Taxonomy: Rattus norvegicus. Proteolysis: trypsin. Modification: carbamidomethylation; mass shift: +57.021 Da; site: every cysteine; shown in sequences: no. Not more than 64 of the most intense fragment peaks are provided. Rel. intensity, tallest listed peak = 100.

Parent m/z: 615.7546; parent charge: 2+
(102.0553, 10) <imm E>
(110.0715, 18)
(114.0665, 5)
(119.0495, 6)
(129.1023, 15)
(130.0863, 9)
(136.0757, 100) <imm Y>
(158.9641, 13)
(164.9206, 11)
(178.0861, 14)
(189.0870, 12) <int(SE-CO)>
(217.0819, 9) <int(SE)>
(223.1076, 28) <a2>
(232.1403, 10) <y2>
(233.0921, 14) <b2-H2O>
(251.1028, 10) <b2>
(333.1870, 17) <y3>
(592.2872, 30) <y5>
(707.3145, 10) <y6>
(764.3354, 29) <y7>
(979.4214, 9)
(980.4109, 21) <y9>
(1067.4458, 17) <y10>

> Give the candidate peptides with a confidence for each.
1) YSSEGN(deam)CVTGR | 0.99

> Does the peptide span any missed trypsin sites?
No missed cleavages.

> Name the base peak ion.
m/z 136.0757 is labelled imm Y, which refers to the immonium ion of tyrosine.